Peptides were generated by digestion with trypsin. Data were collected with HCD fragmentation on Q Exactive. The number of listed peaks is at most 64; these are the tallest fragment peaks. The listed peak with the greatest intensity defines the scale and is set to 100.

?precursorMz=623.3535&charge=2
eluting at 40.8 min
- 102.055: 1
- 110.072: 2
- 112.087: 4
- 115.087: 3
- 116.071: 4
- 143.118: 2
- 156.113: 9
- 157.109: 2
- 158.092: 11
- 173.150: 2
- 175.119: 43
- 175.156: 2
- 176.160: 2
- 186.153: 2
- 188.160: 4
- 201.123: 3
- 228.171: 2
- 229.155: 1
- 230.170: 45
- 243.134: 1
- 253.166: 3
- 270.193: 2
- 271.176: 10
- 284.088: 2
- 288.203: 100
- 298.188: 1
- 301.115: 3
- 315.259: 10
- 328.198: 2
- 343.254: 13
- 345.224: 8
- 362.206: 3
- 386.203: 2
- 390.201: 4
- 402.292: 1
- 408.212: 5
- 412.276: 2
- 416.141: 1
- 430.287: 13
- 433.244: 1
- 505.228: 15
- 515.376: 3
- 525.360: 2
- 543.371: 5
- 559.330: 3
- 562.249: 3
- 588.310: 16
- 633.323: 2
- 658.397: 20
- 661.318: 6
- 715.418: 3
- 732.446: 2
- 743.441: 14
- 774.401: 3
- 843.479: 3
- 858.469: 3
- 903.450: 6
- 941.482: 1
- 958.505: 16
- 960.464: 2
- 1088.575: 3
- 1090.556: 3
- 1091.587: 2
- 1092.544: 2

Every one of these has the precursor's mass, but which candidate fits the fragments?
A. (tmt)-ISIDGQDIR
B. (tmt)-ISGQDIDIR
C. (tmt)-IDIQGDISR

Answer: A
Matched b and y ion counts: 11 for A, 7 for B and 3 for C.

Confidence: near certain, 99%
Assigned peaks: 288.203 y2; 230.170 intact tag; 175.119 y1; 658.397 b4; 588.310 y5; 958.505 b7; 430.287 b2; 343.254 b1; 158.092 y1-NH3; 271.176 y2-NH3; 315.259 a1; 903.450 y8; 543.371 b3; 112.087 imm. R-NH3; 201.123 int. SI; 715.418 b5; 301.115 int. DGQ; 515.376 a3; 843.479 b6; 157.109 y1-H2O; 412.276 b2-H2O; 525.360 b3-H2O; 270.193 y2-H2O; 386.203 y3-NH3; 402.292 a2; 416.141 int. DGQD; 941.482 b7-NH3